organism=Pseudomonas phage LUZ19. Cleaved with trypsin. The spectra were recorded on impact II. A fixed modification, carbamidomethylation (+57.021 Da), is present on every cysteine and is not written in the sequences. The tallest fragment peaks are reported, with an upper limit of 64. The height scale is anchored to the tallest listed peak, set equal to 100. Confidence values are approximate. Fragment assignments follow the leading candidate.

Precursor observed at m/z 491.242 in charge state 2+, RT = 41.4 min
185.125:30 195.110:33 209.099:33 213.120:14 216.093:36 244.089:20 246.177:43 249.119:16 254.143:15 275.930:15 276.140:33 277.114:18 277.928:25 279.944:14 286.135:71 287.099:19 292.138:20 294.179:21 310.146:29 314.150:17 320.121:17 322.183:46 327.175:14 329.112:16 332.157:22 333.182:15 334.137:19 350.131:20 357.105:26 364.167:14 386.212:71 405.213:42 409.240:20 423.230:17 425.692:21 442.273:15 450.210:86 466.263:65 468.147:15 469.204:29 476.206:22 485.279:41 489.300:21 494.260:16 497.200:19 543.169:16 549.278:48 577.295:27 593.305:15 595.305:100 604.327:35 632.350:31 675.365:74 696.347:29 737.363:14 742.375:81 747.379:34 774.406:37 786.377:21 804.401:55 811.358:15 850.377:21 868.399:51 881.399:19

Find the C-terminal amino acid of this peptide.
The residue is arginine (R).

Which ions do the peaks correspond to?
450.210 (y4) | 549.278 (y5) | 696.347 (y6) | 868.399 (y8) | 286.135 (b3) | 386.212 (y4-CH4SO) | 485.279 (y5-CH4SO) | 632.350 (y6-CH4SO) | 747.379 (y7-CH4SO) | 850.377 (y8-H2O) | 425.692 (y8-H2O^2)

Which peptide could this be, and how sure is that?
LGDFVGAM(ox)R
Est. probability: 99%
Competing matches: none in contention

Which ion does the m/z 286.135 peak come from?
mz=286.135; ion=b3; description=the first 3 residues (LGD), charge 1+

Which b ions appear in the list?
b3.